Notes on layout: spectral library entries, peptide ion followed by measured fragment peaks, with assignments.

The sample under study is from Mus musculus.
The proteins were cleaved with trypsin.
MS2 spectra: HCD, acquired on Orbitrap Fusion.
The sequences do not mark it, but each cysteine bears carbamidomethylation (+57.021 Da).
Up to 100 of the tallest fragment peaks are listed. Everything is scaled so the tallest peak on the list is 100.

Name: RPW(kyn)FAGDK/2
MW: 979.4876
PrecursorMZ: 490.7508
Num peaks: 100
110.071 22
112.086 6 imm. R-NH3
115.050 5
115.086 6
120.081 22 imm. F
122.081 6
129.102 82 y1-H2O
130.086 55 y1-NH3
133.085 8
136.075 25
140.142 13
141.101 10
147.113 68 y1
155.069 7
157.108 8
171.112 6
173.128 28
173.475 17
175.119 27
181.097 6
185.127 5
199.182 6
201.123 10
204.134 7
213.085 5
222.621 5
226.118 12
244.129 7 y2-H2O
246.126 10
249.160 5
251.147 5
253.178 21
254.159 9 b2
258.143 7
260.197 8
262.139 25 y2
271.140 5
271.187 13
319.159 22 y3
370.170 5
372.180 5
385.255 23
390.200 15 y4
424.717 8
431.187 9
444.233 7 b3
455.254 6
461.229 6
461.738 4
472.272 11
481.746 10 precursor-H2O++
482.239 15 precursor-NH3++
518.308 5
537.268 7 y5
542.293 5
546.290 5
551.789 5
563.304 15
577.833 11
584.331 5
586.306 5
591.307 26 b4
593.339 6
606.844 5
630.399 5
634.347 25 a5
635.354 32
645.317 7 b5-NH3
646.338 5
662.342 28 b5
664.376 6
669.298 5
674.336 6
684.883 12
691.368 13 a6
702.345 9 b6-NH3
705.350 7
706.359 8
710.313 8 y6-NH3
719.364 39 b6
727.348 6 y6
730.340 11
737.382 7
745.369 7
762.404 14
782.375 11
817.361 20 b7-NH3
824.397 14 y7
834.390 100 b7
843.412 6
845.470 8
851.416 10
852.413 20
853.404 9
860.458 20
861.442 6
865.443 5
883.433 17
921.442 8
939.694 5
Certainty: highly likely

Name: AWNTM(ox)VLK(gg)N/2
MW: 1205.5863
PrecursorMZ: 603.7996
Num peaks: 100
110.071 17
120.080 19
129.102 36
130.065 17
130.085 12
132.081 38
133.061 47 y1
136.075 23
140.143 9
141.102 9
143.118 17
146.059 10
147.112 18
155.081 11
159.091 19 imm. W
171.112 8
173.091 14
173.128 19
173.464 18
173.483 14
175.118 17
183.149 19
185.165 19
187.086 79
201.087 18
201.123 20
203.121 18
213.160 12
216.097 16
226.120 9
230.129 83 a2
243.145 17
244.128 8
258.124 94 b2
261.153 26
271.139 27
314.171 12
318.176 10
348.157 12 int(TM(ox)V)
356.230 25
357.187 8 y2-H2O
360.194 10 int(M(ox)VL)
363.133 25 int(NTM(ox))
372.163 10 b3
375.197 100 y2
406.211 11
434.203 14
445.178 12
455.297 15 int(VLK(gg))
461.236 12
462.195 36
488.284 32 y3
557.275 12
558.267 9
575.286 19
585.232 8
587.351 9 y4
614.843 8
620.250 10 b5
628.332 9
648.351 13
651.314 8
659.304 17
701.311 11 b6-H2O
702.298 11 b6-NH3
703.383 11
705.377 9
719.322 8 b6
722.365 8
727.881 8
731.371 9
734.370 8
736.402 8
743.365 9
753.420 10
768.395 10
795.416 38
799.405 9
800.406 13
815.381 19 b7-NH3
817.427 24 y6-H2O
818.413 16 y6-NH3
832.405 17 b7
835.434 19 y6
885.471 15
892.460 12
894.484 34
905.475 17
932.460 12 y7-NH3
949.487 12 y7
976.495 10
978.488 8
979.504 17
980.521 13
985.496 9
994.495 9
995.490 19
1007.560 21
1011.511 9
1036.516 8
Certainty: almost certain

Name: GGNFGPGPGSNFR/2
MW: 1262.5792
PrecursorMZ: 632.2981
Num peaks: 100
103.075 1
110.071 2
115.050 4 b2
115.086 2
120.081 9 imm. F
127.086 4 int(GP-CO)
129.102 2
136.076 13
147.113 2
155.081 5 int(GP)
172.072 3 int(GN)
173.475 5
175.119 8 y1
177.101 1 int(FG-CO)
184.071 2
193.098 2
201.122 2
205.097 2 int(FG)
212.103 2 int(GPG)
217.097 3
229.093 23 b3
229.119 1
233.129 2
234.124 6 int(NF-CO)
241.093 4
257.090 3
262.118 3 int(NF)
274.119 3
281.135 1
286.115 5
314.113 4
319.141 2 int(GNF)
322.188 2 y2
331.139 7
339.171 14 y6++
343.140 5
348.166 7 a4
359.136 4 b4-NH3
360.169 2
371.135 4
376.160 2 b4
388.162 9
405.187 2 a5
415.171 2 b5-H2O
416.155 8 b5-NH3
416.210 15 y8++
427.200 3
433.182 3 b5
435.716 3 y9-H2O++
436.229 3 y3
444.719 6 y9++
513.208 2 b6-NH3
523.261 4 y4
552.216 2
569.250 2 b7-H2O
570.236 4 b7-NH3
580.285 7 y5
614.769 2
615.291 2
623.306 2
623.802 3
651.444 2
660.306 2 y6-NH3
663.527 2
677.336 40 y6
680.660 1
689.961 1
714.354 2
716.383 2
717.342 3 y7-NH3
719.026 2
719.612 2
734.359 30 y7
737.396 2
740.726 1
742.373 2
763.715 1
774.409 2
778.395 2
787.425 2
787.998 1
813.404 3 y8-H2O
814.392 6 y8-NH3
818.932 2
824.640 2
827.214 2
830.421 2
831.411 100 y8
831.601 2
839.436 2
854.403 2
870.430 5 y9-H2O
871.406 6 y9-NH3
888.432 86 y9
898.422 4
976.462 2
1035.502 9 y10
1061.552 4
1086.597 2
1089.533 2
Certainty: almost certain